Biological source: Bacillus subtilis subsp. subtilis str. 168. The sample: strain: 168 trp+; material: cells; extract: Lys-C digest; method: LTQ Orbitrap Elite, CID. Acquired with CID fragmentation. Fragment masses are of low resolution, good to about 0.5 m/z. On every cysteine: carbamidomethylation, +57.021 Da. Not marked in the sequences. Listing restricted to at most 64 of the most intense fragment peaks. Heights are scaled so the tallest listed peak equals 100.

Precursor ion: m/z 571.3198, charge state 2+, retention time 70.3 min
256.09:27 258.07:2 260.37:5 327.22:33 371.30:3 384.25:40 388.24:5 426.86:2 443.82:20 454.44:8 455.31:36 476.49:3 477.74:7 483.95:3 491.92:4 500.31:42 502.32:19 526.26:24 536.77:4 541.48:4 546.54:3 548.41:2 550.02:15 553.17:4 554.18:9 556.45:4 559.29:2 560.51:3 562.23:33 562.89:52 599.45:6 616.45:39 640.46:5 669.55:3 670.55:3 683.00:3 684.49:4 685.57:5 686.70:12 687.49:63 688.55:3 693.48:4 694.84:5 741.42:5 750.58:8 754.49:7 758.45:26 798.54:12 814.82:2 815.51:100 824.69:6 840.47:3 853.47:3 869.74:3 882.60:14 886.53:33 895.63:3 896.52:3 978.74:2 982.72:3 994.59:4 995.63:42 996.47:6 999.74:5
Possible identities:
#1 (+43.01)-VIAGAANNQLK - 0.90
Modified residues: carbamylation on the N-terminus; Precursor mass error: -0.1 ppm; Matched intensity: 75%; Cleavages seen: 10 of 10; Source protein: Leucine dehydrogenase (yqiT, P54531); Protein positions: 255-265; Protein's organism: Bacillus subtilis; Neutral mass: 1140.625 Da; Residues whose order the peaks leave open: none
Annotated peaks: 260.37: y2; 388.24: y3; 502.32: y4; 616.45: y5; 687.49: y6; 758.45: y7; 815.51: y8; 886.53: y9; 443.82: y9²⁺; 999.74: y10; 500.31: y10²⁺; 256.09: b2; 327.22: b3; 384.25: b4; 455.31: b5; 526.26: b6; 640.46: b7; 754.49: b8; 882.60: b9; 995.63: b10; 371.30: y3-NH3; 599.45: y5-NH3; 741.42: y7-NH3; 798.54: y8-NH3; 562.23: prec-H2O²⁺; 688.55: y6 M+1; 996.47: b10 M+1